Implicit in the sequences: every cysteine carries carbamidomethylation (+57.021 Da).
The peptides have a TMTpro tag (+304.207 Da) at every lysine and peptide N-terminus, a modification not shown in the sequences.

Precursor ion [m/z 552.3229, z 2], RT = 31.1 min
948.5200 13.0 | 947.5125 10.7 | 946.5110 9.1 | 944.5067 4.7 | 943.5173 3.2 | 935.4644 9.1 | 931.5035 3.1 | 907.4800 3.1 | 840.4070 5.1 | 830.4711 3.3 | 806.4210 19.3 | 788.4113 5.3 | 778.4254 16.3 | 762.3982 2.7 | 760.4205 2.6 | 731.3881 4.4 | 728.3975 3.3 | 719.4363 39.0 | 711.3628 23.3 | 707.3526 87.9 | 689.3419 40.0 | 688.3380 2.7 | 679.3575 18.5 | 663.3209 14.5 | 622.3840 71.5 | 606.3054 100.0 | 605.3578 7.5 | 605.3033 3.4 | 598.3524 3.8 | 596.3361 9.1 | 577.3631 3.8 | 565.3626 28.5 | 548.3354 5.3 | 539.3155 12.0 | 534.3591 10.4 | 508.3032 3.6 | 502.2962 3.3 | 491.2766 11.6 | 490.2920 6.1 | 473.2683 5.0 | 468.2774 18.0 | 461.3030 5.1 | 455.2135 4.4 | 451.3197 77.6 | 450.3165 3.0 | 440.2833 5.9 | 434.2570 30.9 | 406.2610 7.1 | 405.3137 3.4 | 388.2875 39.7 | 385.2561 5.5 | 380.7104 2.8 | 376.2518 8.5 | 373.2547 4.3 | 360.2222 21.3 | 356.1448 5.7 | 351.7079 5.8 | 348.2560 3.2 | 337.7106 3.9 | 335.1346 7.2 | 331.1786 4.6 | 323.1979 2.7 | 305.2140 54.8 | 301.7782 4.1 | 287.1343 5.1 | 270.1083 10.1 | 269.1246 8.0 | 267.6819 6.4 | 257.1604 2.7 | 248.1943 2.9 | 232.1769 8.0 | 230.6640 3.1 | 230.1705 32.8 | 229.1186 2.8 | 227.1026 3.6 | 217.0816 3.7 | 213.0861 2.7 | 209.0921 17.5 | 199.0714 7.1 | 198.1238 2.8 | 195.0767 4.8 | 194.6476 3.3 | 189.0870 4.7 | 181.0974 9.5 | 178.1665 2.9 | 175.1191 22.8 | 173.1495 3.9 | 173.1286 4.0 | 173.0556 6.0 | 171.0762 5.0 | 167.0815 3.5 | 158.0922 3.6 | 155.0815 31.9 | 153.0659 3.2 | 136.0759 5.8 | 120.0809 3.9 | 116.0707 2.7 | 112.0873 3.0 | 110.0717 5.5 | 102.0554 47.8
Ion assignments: 102.06: imm E, 112.09: imm R-NH3, 158.09: y1-NH3, 175.12: y1, 257.16: y2-NH3, 305.21: cleaved tag, 348.26: a1, 373.25: y3, 376.25: b1, 502.30: y4, 711.36: y6-NH3, 728.40: y6, 731.39: b4, 830.47: b5
Candidate sequences:
- APEEVVR (probable)
Formula: C42[13C]7H83N11[15N]2O15 | Precursor error: +0.5 ppm | Observed mass: 1102.631 Da
Likely interfering peptide: EGDTVEPGNK [z=3] - 451.32: y1, 491.28: b2, 565.36: y2, 606.31: b3, 622.38: y3, 707.35: b4, 719.44: y4, 806.42: b5, 935.46: b6

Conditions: Organism of origin: Arabidopsis thaliana. Sample conditions: material: seedlings; medium: MS solid medium. The peptides come from proteins digested with trypsin. Note that the data were acquired on Q Exactive HF with HCD fragmentation.